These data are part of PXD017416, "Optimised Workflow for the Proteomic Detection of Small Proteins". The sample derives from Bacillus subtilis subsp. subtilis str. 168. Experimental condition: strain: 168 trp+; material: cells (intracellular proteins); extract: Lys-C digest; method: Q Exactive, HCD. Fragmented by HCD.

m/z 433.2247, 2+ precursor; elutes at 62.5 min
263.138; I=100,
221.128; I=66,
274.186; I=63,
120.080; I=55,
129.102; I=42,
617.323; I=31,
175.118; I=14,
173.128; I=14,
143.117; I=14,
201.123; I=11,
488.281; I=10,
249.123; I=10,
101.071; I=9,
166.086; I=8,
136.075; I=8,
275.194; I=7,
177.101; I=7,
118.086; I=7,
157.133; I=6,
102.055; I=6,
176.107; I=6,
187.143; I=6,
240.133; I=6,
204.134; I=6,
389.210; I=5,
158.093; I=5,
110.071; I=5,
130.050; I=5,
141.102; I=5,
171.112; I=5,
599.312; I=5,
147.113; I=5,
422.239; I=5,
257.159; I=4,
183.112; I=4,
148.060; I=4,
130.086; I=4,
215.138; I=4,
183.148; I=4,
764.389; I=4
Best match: TFEVDVR, 99%
Mods: none
Molecular formula: C38H60N10O13
Mass error: +0.8 ppm
Cleavages seen: 6 of 6
Source protein: Large ribosomal subunit protein uL23 (rplW, P42924)
Protein's organism: Bacillus subtilis
Neutral mass: 864.435 Da
Cleavage: one end was not made by the enzyme
Order taken from the database: none
Ion assignments: {"102.055": "E immonium", "120.080": "F immonium", "158.093": "y1-NH3", "175.118": "y1", "221.128": "a2", "249.123": "b2", "257.159": "y2-NH3", "274.186": "y2", "389.210": "y3", "488.281": "y4", "599.312": "y5-H2O", "617.323": "y5", "764.389": "y6"}